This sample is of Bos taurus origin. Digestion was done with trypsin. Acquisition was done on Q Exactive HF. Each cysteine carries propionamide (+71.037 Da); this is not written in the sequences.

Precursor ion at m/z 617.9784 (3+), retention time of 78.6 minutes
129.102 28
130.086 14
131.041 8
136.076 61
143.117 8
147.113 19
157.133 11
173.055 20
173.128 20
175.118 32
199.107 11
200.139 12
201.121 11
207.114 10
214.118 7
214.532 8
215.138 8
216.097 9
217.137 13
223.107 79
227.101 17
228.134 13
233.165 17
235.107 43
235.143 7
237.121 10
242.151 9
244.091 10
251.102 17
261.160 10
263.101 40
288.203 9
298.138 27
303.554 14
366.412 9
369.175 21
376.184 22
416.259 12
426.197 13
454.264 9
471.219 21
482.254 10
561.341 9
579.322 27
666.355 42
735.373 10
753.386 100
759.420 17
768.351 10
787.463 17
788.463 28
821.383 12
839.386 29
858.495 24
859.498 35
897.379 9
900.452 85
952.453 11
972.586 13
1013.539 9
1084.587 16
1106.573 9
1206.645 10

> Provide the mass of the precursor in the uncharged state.
(m/z − 1.00728) × 3 = 1850.913 Da.

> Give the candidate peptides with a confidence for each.
DGANLPEAALFSSYQLR (almost certain, 99%)

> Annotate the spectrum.
y1 +R 175.118, y2 +L 288.203, y3 +Q 416.259, y4 +Y 579.322, y5 +S 666.355, y6 +S 753.386, y7 +F 900.452, y8 +L 1013.539, y9 +A 1084.587, b2 +DG 173.055, b3 +A 244.091, b5 +NL 471.219, b8 +PEA 768.351, b9 +A 839.386, y6-18 735.373, b9-18 821.383, a3 216.097, PE-28 internal 199.107, NL-28 internal 200.139, FS-28 internal 207.114, SY-28 internal 223.107, PE internal 227.101, NL internal 228.134, LF-28 internal 233.165, FS internal 235.107, QL internal 242.151, SY internal 251.102, LF internal 261.160, PEA internal 298.138, PEAA internal 369.175, Y immonium 136.076

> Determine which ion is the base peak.
Identity of m/z 753.386: y6 - the last 6 residues (SSYQLR), charge 1+.

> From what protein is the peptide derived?
Amine oxidase (AOC1, Q3MHQ1), residues 277 to 293.